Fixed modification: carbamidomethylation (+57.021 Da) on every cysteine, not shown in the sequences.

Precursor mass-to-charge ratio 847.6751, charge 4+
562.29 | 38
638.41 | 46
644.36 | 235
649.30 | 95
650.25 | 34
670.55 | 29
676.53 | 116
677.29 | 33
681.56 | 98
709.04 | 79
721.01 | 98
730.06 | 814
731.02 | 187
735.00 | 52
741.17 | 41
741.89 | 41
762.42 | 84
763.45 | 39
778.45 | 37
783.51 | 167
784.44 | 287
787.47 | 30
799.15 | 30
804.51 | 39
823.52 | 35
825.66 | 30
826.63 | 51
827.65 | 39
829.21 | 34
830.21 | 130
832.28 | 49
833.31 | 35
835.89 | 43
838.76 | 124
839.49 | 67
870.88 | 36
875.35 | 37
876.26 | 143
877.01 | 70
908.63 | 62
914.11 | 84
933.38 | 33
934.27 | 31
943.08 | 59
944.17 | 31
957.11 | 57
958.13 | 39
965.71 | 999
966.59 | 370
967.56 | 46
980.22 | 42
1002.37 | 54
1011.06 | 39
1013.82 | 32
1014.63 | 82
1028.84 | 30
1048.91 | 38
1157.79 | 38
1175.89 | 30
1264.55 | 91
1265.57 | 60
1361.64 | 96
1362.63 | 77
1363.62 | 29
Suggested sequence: M(ox)HVPAPKLALPGHAESYNPPPEYLLSEEER
Probability correct: 0.98
Mods: oxidation on M1
Elemental formula: C152H231N39O47S
Calculated monoisotopic mass: 3386.6605 Da
Mass error: +3.2 ppm
Explained intensity: 62%
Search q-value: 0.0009
Explained peaks: 965.71 = b18 2+, 730.06 = y12 2+, 784.44 = b22 3+, 644.36 = b18 3+, 783.51 = b15 2+, 876.26 = b24 3+, 838.76 = b23 3+, 676.53 = b19 3+, 681.56 = y11 2+, 721.01 = y18 3+ or y12-H2O 2+, 1361.64 = y11, 649.30 = y5 or b6, 1264.55 = y10, 914.11 = y24 3+ or b25 3+, 762.42 = y6, 1362.63 = y11 isotope, 908.63 = b17 2+, 1265.57 = y10 isotope, 763.45 = y6 isotope, 562.29 = y4, 875.35 = y7

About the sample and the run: Experimental condition: run type: standard; material: synthetic tryptic peptide pool. Acquisition: CID on Orbitrap Fusion ETD. Fragment tolerance: 0.5 m/z. Origin: chemical peptide synthesis.